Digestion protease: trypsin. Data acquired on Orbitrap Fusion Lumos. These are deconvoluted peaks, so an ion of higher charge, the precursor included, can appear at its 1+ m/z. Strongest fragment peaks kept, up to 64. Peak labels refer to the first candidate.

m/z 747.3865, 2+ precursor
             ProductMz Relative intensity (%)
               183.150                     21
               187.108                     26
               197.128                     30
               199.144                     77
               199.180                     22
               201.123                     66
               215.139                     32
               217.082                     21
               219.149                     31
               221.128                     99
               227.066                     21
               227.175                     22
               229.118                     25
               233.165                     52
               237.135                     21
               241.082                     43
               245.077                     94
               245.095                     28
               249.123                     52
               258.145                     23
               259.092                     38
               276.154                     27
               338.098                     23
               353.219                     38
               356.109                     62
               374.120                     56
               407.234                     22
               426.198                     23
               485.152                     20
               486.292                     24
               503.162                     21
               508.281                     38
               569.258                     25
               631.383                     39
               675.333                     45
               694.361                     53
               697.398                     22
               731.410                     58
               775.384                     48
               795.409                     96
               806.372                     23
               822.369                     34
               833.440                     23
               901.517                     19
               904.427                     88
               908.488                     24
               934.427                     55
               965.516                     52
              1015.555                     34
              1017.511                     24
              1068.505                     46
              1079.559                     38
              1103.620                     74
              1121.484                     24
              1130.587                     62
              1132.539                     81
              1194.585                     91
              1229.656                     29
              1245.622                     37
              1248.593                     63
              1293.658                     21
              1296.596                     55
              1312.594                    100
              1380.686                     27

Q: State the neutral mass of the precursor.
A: 1492.758 Da, obtained as 2 × (m/z − 1.00728).

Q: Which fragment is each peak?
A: 407.234 is y3 | 508.281 is y4 | 694.361 is y5 | 795.409 is y6 | 908.488 is y7 | 965.516 is y8 | 1079.559 is y9 | 1194.585 is y10 | 1293.658 is y11 | 1380.686 is y12 | 201.123 is b2 | 731.410 is y6-CH4SO | 901.517 is y8-CH4SO | 1015.555 is y9-CH4SO | 1130.587 is y10-CH4SO | 1229.656 is y11-CH4SO | 569.258 is b6-NH3

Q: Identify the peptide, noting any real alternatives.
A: ISVDNGLTWTM[Oxidation]LK
P(correct): 0.99

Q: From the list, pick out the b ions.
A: b2.

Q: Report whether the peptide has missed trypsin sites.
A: Count: 0.